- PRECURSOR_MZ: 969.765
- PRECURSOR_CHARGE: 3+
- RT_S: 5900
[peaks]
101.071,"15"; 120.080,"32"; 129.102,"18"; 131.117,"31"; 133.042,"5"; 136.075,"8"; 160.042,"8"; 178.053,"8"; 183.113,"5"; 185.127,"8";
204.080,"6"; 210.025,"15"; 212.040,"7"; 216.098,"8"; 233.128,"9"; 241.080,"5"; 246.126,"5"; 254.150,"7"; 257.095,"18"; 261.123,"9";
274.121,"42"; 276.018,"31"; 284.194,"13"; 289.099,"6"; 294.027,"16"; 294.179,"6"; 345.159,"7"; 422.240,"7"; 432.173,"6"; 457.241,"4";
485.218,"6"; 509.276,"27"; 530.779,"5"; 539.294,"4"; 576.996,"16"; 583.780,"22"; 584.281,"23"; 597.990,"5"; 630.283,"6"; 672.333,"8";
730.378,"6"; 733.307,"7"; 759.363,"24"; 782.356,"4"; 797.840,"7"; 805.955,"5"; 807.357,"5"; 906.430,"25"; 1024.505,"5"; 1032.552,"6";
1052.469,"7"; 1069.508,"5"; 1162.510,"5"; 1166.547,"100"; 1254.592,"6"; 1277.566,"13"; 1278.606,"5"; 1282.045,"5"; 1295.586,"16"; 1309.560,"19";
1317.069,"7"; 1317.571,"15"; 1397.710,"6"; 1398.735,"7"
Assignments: 294.18: y_2 +FK, 183.11: y_3^2 +A, 422.24: y_4 +G, 509.28: y_5 +S, 672.33: y_6 +Y, 759.36: y_7 +S, 906.43: y_8 +F, 1069.51: y_9 +Y, 1166.55: y_10 +P, 583.78: y_10^2, 1295.59: y_11 +E, 1052.47: y_18^2, 1317.07: y_24^2, 274.12: b_2 +LC(cam), 345.16: b_3 +A, 1162.51: b_11, 1309.56: b_12 +F, 129.10: y_1-H2O, 1277.57: y_11-H2O, 485.22: b_5-H2O, 733.31: b_14-H2O^2, 797.84: b_15-NH3^2, 246.13: a_2, 216.10: int SQ, 233.13: int PY-CO, 261.12: int PY, 432.17: int SSQE, 101.07: imm Q, 120.08: imm F, 133.04: imm C(cam), 136.08: imm Y, 584.28: y_10^2 iso1, 1317.57: y_24^2 iso1
Proposed peptide: LC(cam)AGTGENKC(cam)AFSSQEPYFSYSGAFK with an M+1 precursor
ID confidence: very likely
Modifications: carbamidomethylation on C2 and carbamidomethylation on C10
Calculated monoisotopic mass: 2905.2687 Da
From protein: Lactotransferrin (LTF, P02788)
Position in protein: 191-216
Species: Homo sapiens
Measured neutral mass: 2906.273 Da (M+1 peak)

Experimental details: Sample from Homo sapiens. The protease here was trypsin. For these spectra the fragmentation method was HCD.